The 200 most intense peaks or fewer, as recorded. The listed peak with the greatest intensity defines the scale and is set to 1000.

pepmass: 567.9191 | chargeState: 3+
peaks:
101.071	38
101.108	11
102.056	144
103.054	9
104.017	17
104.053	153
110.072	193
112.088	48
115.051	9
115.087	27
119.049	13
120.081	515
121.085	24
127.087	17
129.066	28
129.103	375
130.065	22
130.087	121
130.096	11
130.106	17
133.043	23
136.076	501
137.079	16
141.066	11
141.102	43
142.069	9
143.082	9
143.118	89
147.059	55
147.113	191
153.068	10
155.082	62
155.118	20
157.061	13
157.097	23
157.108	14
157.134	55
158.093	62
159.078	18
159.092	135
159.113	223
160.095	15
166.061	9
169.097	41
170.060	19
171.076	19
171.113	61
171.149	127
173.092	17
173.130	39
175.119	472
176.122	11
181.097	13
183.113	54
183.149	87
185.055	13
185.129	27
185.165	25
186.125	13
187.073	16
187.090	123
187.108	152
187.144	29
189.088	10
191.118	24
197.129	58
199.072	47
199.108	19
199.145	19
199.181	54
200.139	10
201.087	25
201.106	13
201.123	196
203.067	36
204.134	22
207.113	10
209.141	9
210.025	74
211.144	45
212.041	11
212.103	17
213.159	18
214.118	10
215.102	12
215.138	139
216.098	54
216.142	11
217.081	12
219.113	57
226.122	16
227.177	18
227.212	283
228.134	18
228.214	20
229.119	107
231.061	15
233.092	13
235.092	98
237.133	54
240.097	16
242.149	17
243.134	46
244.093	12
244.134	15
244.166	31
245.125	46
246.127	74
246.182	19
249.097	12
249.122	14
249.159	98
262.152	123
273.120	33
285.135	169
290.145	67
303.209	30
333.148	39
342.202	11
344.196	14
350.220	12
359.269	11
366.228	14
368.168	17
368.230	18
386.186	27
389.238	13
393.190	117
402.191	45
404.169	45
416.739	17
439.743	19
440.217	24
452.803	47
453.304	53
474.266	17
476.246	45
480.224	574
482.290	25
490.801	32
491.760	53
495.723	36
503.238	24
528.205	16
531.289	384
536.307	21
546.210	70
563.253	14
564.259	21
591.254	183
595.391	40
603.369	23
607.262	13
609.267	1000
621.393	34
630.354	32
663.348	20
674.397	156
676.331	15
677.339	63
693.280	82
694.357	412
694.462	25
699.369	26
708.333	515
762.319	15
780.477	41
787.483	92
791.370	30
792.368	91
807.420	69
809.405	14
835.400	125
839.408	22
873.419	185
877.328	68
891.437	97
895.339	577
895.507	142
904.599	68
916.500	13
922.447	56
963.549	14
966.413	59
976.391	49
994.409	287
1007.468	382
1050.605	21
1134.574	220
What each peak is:
175.119: y1
262.152: y2
393.190: y3
480.224: y4
609.267: y5
708.333: y6
285.135: b2
386.186: b3
546.210: b4
693.280: b5
895.339: b7
994.409: b8
157.108: y1-18
158.093: y1-17
245.125: y2-17
591.254: y5-18
368.168: b3-18
528.205: b4-18
877.328: b7-18
976.391: b8-18
966.413: a8
171.149: internal VV-28
185.055: internal SD-18
187.108: internal DV-28
189.088: internal ES-28
199.072: internal ES-18
199.145: internal VV
201.123: internal VE-28
203.067: internal SD
215.102: internal DV
217.081: internal ES
229.119: internal VE
102.056: Imm-E
104.053: Imm-M
110.072: Imm-H
112.088: Imm-R-17
120.081: Imm-F
133.043: Imm-C(cam)
121.085: Imm-F+i
176.122: y1+i
ID: FHTC(cam)FSDVVESMSR
Reliability: very strong
Formula: C72H108N20O24S2
Precursor mass error: +4.0 ppm
Cleavages seen: 11 of 13
Order taken from the database: F1-H2, S6-D7

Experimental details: Sample source (organism): Trypanosoma brucei. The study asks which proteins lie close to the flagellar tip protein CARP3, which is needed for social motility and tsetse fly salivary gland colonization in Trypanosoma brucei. Recorded for this sample: material: cells; time: bloodstream form. Proteolysis: trypsin. Spectra were acquired on Q Exactive. Peaks come from MaxQuant's processed lists, in which most multiply charged fragments are given as 1+.